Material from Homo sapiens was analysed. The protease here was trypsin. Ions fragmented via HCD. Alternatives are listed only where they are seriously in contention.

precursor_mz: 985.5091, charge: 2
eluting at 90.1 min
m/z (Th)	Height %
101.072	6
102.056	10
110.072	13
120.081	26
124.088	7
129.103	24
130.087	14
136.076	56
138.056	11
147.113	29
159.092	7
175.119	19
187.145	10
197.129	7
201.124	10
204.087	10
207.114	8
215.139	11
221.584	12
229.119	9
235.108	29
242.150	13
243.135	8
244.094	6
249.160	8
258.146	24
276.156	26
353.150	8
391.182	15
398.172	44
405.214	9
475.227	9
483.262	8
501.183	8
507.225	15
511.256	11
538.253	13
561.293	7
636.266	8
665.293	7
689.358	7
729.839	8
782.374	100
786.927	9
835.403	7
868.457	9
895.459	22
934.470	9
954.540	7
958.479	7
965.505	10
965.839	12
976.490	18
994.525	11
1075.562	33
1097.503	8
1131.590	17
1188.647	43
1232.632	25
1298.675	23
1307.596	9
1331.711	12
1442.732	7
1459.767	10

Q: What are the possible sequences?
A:
#1 YAYIQVTHVIPFFDEK (0.99)

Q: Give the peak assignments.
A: y(1) = 147.11 | y(2) = 276.16 | y(3) = 391.18 | y(4) = 538.25 | y(6) = 782.37 | y(7) = 895.46 | y(8) = 994.53 | y(9) = 1131.59 | y(10) = 1232.63 | y(11) = 1331.71 | y(12) = 1459.77 | y(13)²⁺ = 786.93 | y(14)²⁺ = 868.46 | b(2) = 235.11 | b(3) = 398.17 | b(4) = 511.26 | b(8) = 976.49 | b(9) = 1075.56 | b(10) = 1188.65 | y(1)-H2O = 129.10 | y(1)-NH3 = 130.09 | y(2)-H2O = 258.15 | y(12)-NH3 = 1442.73 | b(8)-H2O = 958.48 | a(2) = 207.11 | a(4) = 483.26 | internal-VT = 201.12 | internal-IQ = 242.15 | internal-YIQ = 405.21 | internal-PFFD = 507.23 | internal-PFFDE = 636.27 | immonium Q = 101.07 | immonium E = 102.06 | immonium H = 110.07 | immonium F = 120.08 | immonium Y = 136.08